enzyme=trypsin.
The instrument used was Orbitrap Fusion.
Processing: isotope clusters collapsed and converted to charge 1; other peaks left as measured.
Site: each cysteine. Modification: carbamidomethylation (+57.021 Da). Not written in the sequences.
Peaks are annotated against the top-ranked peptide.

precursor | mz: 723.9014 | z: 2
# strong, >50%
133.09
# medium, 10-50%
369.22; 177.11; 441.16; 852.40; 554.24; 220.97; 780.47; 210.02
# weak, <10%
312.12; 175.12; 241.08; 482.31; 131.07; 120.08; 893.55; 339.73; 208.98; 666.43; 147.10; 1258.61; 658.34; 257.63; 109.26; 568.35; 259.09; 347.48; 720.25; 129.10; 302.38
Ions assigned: 175.12 y(1) +R; 369.22 y(3) +PP; 482.31 y(4) +L; 666.43 y(6) +AI; 780.47 y(7) +N; 893.55 y(8) +L; 568.35 y(10)++ +EI; 312.12 b(3) +(-17.03)-QAE; 441.16 b(4) +E; 554.24 b(5) +I; 852.40 b(8) +LNA; 241.08 internal-EE-H2O; 259.09 internal-EE
Interpretation: (-17.03)-QAEEILNAILPPR
ID confidence: secure, 99%
Other candidates: none close
Modifications: cyclisation to pyroglutamate on the N-terminus; Chemical formula: C65H107N17O20; Mass error: +0.3 ppm; Cleavages seen: 9 of 12; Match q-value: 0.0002; Neutral mass: 1445.788 Da; Order taken from the database: Q1-E3